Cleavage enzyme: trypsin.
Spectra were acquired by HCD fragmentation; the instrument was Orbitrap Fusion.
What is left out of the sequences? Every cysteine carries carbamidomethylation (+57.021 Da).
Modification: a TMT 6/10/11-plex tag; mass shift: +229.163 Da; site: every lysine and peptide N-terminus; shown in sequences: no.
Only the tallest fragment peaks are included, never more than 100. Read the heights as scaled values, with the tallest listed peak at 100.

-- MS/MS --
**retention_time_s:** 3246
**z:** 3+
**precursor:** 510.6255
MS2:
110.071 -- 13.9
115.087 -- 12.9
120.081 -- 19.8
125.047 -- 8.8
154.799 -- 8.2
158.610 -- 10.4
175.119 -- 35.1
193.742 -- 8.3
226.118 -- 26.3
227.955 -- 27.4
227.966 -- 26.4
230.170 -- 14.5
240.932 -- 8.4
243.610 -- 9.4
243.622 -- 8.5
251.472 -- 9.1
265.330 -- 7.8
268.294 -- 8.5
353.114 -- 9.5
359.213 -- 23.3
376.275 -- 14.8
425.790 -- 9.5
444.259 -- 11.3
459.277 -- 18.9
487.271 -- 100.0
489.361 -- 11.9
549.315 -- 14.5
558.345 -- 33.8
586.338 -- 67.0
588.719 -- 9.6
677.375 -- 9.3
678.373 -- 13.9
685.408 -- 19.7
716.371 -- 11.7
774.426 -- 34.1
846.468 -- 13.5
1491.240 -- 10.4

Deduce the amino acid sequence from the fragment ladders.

The precursor, m/z 510.6255 with charge state 3+, has neutral mass 1528.855 Da.

We read the y series from the C-terminus, starting from water plus a proton (19.018):
y1 175.119: +156.101 = R
y ion 549.315: +374.196 = an unassigned stretch
y ion 677.375: +128.060 = Q
y ion 774.426: +97.051 = P
Remainder from the last y ion to MH+: 755.44 = an unassigned stretch

b series, read from the N-terminus, beginning at a proton (1.007):
b1 359.213: +358.206 = E with the terminal +229.16
b2 487.271: +128.058 = Q
b3 586.338: +99.067 = V
b4 685.408: +99.070 = V

Between the cleavages of b 685.408 and y 774.426, by the precursor mass: 71.04 = A

These steps get as far as EQVVAPQ(374.196 Da)R, leaving the gaps open.

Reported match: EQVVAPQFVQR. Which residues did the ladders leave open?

FVQ weighs 374.195, for the gap of 374.196.
Whole peptide: calculated 1528.856 Da, measured 1528.855.

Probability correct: 99%
Interpreted peaks:
120.081	imm(F)
175.119	y1
226.118	internal-PQ
230.170	intact tag
359.213	b1
459.277	a2
487.271	b2
549.315	y4
558.345	a3
586.338	b3
677.375	y5
685.408	b4
774.426	y6